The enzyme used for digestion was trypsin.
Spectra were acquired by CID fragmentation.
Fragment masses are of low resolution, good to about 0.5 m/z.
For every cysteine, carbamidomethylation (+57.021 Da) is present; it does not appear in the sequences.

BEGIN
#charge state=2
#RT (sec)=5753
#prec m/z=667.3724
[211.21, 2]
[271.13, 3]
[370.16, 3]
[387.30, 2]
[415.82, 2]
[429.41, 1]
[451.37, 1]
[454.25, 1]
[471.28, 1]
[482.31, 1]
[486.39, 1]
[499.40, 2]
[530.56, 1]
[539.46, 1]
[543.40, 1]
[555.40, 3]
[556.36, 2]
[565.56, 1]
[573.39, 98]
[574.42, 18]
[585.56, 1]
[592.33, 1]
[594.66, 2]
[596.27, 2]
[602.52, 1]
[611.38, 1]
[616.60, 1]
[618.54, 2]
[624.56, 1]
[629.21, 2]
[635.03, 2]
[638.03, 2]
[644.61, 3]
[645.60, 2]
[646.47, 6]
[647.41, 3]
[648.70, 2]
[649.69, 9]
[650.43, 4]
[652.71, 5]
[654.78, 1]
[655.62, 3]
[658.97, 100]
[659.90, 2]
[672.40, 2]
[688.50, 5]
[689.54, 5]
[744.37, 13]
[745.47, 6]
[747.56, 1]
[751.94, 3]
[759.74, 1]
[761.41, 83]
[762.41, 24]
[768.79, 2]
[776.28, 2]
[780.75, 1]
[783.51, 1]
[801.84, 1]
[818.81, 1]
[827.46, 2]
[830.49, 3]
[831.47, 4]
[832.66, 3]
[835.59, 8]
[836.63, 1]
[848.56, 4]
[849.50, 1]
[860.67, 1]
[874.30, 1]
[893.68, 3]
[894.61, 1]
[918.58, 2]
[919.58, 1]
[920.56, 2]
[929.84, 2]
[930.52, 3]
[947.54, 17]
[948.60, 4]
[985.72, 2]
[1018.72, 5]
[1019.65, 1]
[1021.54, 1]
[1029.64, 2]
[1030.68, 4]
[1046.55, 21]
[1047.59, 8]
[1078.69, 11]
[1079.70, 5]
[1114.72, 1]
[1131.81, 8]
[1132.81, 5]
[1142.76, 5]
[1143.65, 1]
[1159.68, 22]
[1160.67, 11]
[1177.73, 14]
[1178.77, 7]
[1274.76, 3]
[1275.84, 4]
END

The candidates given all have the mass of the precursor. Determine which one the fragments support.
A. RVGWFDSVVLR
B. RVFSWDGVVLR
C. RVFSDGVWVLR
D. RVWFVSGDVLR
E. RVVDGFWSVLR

Chosen: A (RVGWFDSVVLR). b and y ions matched in the spectrum: 16 for A, 10 for B, 10 for C, 11 for D and 9 for E.

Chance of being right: 0.99
Assignments: y5 at 573.39; b6 at 761.41; b6 13C at 762.41; b10 at 1159.68; b9 at 1046.55; y5 13C at 574.42; b8 at 947.54; y10 at 1177.73; b6-NH3 at 744.37; y9 at 1078.69; b9 13C at 1047.59; y7 at 835.59; y10 13C at 1178.77; b6-NH3 13C at 745.47; b5 at 646.47; y9 13C at 1079.70; a9 at 1018.72; y6 at 688.50; b10-NH3 at 1142.76; b8 13C at 948.60; b7 at 848.56; b7-NH3 at 831.47; b8-NH3 at 930.52; b5 13C at 647.41; y5-H2O at 555.40; b7-H2O at 830.49; b9-NH3 at 1029.64; b4 at 499.40; b10-NH3 13C at 1143.65; y7 13C at 836.63; b7 13C at 849.50